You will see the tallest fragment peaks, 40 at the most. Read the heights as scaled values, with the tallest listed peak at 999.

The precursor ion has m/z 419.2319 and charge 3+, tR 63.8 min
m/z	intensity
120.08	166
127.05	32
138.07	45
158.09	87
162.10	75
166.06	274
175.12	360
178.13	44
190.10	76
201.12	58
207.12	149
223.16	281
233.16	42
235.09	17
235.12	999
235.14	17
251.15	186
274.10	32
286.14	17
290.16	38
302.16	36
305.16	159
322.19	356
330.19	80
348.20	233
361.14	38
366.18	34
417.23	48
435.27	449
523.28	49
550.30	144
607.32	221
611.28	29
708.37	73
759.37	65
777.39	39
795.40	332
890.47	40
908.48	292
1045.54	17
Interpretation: IPHISTGDLFR
Probability: 99%
Alternative assignments: none
Mods: none | Theoretical neutral mass: 1254.6721 Da | Bonds covered: 9 of 10 | Protein: Adenylate kinase (adk, Q73NP0) | Location: 26-36 | Protein's organism: Treponema denticola | Residues the ladder does not order: I1-P2
What each peak is: 120.08: imm F, 158.09: y1-NH3, 175.12: y1, 201.12: int. IS, 207.12: int. PH-CO, 223.16: int. HI-CO, 235.12: int. PH, 251.15: int. HI, 274.10: int. TGD, 286.14: int. GDL, 305.16: y2-NH3, 322.19: y2, 330.19: b3-H2O, 348.20: b3, 361.14: int. STGD, 435.27: y3, 523.28: y9++, 550.30: y4, 607.32: y5, 708.37: y6, 777.39: y7-H2O, 795.40: y7, 890.47: y8-H2O, 908.48: y8, 1045.54: y9

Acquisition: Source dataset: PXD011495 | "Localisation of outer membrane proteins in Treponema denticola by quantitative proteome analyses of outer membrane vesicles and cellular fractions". Origin (species): Treponema denticola ATCC 35405. Recorded for this sample: strain: ATCC 35405. Protein digestion was performed with trypsin. Instrument used: Q Exactive. Fragmentation used: HCD.